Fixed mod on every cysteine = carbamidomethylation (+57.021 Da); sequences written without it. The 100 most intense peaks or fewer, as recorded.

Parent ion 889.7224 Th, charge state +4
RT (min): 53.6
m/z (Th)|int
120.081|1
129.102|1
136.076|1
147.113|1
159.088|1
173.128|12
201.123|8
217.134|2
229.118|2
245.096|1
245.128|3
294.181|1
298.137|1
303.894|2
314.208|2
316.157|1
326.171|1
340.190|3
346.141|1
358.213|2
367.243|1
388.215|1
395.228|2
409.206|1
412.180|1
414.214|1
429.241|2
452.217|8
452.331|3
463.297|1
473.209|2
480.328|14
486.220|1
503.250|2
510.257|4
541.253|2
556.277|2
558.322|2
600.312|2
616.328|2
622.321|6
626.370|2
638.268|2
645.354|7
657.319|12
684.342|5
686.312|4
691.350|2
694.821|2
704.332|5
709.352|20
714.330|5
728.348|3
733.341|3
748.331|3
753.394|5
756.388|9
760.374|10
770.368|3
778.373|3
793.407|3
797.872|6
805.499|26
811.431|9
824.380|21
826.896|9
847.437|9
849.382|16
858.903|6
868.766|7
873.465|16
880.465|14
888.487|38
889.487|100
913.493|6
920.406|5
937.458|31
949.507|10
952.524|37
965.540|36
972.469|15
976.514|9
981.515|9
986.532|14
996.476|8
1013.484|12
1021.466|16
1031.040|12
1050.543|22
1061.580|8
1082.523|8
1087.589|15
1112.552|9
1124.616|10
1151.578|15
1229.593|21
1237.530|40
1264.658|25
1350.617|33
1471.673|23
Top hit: SLLDSNPELYIHIVPNKAEGTLTLIDSGIGM[Oxidation]TK
ID confidence: 99%
Modified residues: oxidation on M31
Theoretical neutral mass: 3554.8542 Da
Share of listed intensity explained: 25%
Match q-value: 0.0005
Residues whose order the peaks leave open: S1-L2, S5-H12, P15-K17, A18-L22, G28-I29, G30-T32
Labelled peaks: 129.102 y1-H2O; 136.076 imm Y; 147.113 y1; 173.128 a2; 201.123 b2; 314.208 b3; 388.215 y4-CH4SO; 414.214 YIH internal; 429.241 b4; 452.217 y4; 503.250 PELY internal; 558.322 y6-CH4SO; 622.321 y6; 645.354 b17+++; 691.350 y7-H2O; 709.352 y7; 753.394 PELYIH internal; 824.380 y8; 873.465 y9-CH4SO; 937.458 y9; 949.507 y19-CH4SO++; 981.515 y19++; 1031.040 y20++; 1050.543 y10; 1087.589 y21++; 1151.578 y11

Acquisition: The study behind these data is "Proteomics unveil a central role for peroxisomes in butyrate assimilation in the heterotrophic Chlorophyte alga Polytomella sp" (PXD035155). Biological source: Polytomella sp. SAG 198.80. Experimental condition: strain: SAG 198.80; material: cells; medium: HAP medium with acetate (1 gC/L); time: exponential growth phase. The protein sample was treated with trypsin for digestion. MS used: Q Exactive HF.